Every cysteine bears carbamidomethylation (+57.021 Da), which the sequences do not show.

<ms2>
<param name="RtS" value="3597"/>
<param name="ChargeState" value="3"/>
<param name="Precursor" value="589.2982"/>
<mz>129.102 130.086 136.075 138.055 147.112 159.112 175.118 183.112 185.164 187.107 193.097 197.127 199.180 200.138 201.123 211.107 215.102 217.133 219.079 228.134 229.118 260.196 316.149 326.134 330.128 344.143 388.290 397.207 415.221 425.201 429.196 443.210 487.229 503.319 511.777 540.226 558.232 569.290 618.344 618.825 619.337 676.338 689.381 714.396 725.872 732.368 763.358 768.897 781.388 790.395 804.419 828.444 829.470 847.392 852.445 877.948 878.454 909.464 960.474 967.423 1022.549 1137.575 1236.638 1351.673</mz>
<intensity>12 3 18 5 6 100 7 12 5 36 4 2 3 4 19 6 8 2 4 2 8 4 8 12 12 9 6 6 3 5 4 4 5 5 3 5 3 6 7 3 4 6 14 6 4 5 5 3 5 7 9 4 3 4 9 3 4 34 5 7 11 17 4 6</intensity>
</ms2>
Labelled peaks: y1 147.11, y2 260.20, y3 388.29, y4 503.32, y5 618.34, y6 689.38, y7 852.45, y8 909.46, y9 1022.55, y9^2 511.78, y10 1137.58, y10^2 569.29, y11 1236.64, y11^2 618.83, y12 1351.67, y12^2 676.34, y13^2 725.87, y14^2 790.40, b2 187.11, b3 316.15, b4 415.22, y1-H2O 129.10, y1-NH3 130.09, y14-H2O^2 781.39, b4-H2O 397.21, a2 159.11, int VE-CO 201.12, int VE-H2O 211.11, int VD 215.10, int VE 229.12, int EVD-H2O 326.13, int DVD 330.13, int EVD 344.14, int VDVD 429.20, int VEVD 443.21, imm(Y) 136.08
Putative peptide: SVEVDVDLGYADDKLK
ID confidence: firm
PTMs: none
Chemical formula: C77H124N18O29
Monoisotopic mass: 1764.8782 Da
Mass error: -3.0 ppm
Bond coverage: 14 of 15
Source protein: Apolipophorins (100120378, A0A7M7G5E8)
Location: 1166-1181
Species: Nasonia vitripennis
Residues the ladder does not order: S1-V2

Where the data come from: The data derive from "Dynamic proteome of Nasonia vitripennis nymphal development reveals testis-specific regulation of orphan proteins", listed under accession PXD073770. The analysed material came from Nasonia vitripennis. The peptides result from digestion with trypsin. The instrument used was Q Exactive HF.